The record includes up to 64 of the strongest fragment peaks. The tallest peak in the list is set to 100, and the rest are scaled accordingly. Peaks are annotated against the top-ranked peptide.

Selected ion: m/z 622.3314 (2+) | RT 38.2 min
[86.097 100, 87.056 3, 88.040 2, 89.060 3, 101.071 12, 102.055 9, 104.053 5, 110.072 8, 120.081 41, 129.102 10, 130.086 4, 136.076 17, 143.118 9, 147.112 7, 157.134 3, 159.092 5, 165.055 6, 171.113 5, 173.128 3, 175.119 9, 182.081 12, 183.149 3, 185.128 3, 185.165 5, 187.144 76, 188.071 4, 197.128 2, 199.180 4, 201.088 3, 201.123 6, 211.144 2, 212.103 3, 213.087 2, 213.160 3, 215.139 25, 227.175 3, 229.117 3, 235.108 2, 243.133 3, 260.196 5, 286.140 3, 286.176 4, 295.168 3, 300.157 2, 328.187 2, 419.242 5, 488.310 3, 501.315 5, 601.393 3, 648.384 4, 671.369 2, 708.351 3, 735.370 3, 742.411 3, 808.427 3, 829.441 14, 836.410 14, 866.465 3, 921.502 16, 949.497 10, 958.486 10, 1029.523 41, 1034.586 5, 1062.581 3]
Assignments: 147.112: y1 +K | 829.441: y7 | 958.486: y8 +E | 1029.523: y9 +A | 215.139: b2 +TL | 286.176: b3 +A | 129.102: y1-18 | 130.086: y1-17 | 197.128: b2-18 | 187.144: a2 | 157.134: int LA-28 | 185.128: int LA | 201.088: int AE | 212.103: int NP | 86.097: imm(L/I) | 87.056: imm(N) | 101.071: imm(Q) | 102.055: imm(E)
What it could be:
1. TLAEQNTKNPK, favoured

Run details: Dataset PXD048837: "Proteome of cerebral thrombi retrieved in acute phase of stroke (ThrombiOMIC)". Biological source: Homo sapiens. Recorded for this sample: material: cerebral thrombus; clinical group: acute ischemic stroke with large vessel occlusion; treatment: mechanical thrombectomy; extract: gel portion 130-40 kDa, in-gel tryptic digest. Proteins were subjected to digestion with trypsin. These are HCD spectra acquired on Q Exactive.